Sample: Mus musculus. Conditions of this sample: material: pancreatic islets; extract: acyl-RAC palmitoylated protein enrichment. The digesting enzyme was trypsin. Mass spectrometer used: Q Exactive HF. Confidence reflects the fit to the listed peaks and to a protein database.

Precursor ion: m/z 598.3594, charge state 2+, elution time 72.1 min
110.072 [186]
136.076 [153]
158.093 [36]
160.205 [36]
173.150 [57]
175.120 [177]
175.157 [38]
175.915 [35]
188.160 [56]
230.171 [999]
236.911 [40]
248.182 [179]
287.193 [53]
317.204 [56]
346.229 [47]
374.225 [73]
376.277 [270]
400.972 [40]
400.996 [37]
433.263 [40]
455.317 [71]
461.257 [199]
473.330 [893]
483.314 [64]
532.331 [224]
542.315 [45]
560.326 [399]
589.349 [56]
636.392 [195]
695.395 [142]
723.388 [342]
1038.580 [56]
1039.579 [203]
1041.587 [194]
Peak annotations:
ion	m/z
y1	376.277
y2	473.330
y3	636.392
b1	287.193
b2	374.225
b3	461.257
b4	560.326
b5	723.388
y2-H2O	455.317
b4-H2O	542.315
a2	346.229
a3	433.263
a4	532.331
a5	695.395
p-H2O++	589.349
Y immonium	136.076
intact tag	230.171
Peptide: [+229.1629]-GSSVYPK[+229.1629]
Estimated confidence: almost certain
Mods: a TMT 6/10/11-plex tag on the N-terminus and a TMT 6/10/11-plex tag on K7; Formula: C49[13C]8H92N10[15N]2O15; Calculated monoisotopic mass: 1194.7014 Da; Bond coverage: 6 of 6; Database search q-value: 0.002; Taxon: Mus musculus; Measured neutral mass: 1194.704 Da; Specificity: one end was not made by the enzyme